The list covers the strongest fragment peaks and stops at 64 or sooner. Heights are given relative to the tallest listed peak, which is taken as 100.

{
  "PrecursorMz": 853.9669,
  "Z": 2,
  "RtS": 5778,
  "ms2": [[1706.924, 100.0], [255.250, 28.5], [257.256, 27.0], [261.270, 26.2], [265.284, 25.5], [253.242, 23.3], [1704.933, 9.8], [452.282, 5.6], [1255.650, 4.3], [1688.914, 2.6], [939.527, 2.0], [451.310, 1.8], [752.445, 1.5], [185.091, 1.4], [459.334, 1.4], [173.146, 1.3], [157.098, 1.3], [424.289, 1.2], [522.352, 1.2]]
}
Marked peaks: 522.352: y2, 752.445: y4, 1255.650: y9, 452.282: b1, 424.289: a1, 1706.924: p
Call: (tmtpro)-FPSMSTTEAK(tmtpro)
Chance of being right: 90%
Alternative assignments: nothing close
Mods: a TMTpro tag on the N-terminus and a TMTpro tag on K10 | Error: -0.8 ppm | Backbone bonds with an ion: 3 of 9 | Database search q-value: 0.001 | Precursor neutral mass: 1705.919 Da | Order not fixed by the main ion series: P2-T6, T7-E8, A9-K10

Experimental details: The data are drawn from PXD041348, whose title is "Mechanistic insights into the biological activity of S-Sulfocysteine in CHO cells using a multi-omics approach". Origin (species): Cricetulus griseus. Experimental condition: run type: fraction series; strain: CHO-K1 GS; material: cells; extract: tryptic peptides, high pH reversed-phase fraction; fraction: fraction 3. Digestion enzyme: trypsin. Measured on timsTOF Pro.